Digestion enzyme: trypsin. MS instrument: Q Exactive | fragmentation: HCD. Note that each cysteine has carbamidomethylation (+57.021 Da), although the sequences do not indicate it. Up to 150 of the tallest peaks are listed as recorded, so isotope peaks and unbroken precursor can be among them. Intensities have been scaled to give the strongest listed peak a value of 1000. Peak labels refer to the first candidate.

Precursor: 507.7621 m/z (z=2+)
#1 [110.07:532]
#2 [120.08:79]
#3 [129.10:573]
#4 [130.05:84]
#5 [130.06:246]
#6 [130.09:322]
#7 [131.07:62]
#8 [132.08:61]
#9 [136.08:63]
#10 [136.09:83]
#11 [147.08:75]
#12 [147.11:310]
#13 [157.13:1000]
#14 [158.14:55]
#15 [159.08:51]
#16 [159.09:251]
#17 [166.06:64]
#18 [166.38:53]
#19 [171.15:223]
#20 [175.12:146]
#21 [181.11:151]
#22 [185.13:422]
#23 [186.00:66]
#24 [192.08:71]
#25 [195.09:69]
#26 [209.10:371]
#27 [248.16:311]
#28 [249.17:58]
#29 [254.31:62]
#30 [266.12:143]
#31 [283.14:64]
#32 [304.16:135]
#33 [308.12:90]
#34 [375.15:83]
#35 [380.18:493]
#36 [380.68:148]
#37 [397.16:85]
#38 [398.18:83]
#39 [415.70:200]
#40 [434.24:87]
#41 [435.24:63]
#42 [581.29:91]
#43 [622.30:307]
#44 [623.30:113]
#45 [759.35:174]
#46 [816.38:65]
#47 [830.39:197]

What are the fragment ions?
a(2)	157.13
y(1)-H2O	129.10
immonium H	110.07
y(6)^2+	380.18
b(2)	185.13
internal AH	209.10
y(1)-NH3	130.09
y(2)	248.16
y(1)	147.11
y(5)	622.30
immonium W	159.09
y(7)^2+	415.70
y(7)	830.39
y(6)	759.35
internal AH-CO	181.11
y(6)^2+ isotope	380.68
internal AHG	266.12
b(6)	581.29
y(3)	434.24
internal AHGM	397.16
internal GMW	375.15
internal HG	195.09
y(4)^2+	283.14
y(2) isotope	249.17
a(2) isotope	158.14

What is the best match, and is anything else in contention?
AIAHGMWTK, firm

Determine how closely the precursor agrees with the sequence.
Since the calculated m/z is 507.7631, the error works out to -2.0 ppm.

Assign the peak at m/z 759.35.
The peak at m/z 759.35 is y(6): the last 6 residues (HGMWTK), charge 1+.

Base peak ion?
m/z 157.13 = a(2); the first 2 residues (AI), charge 1+, minus CO.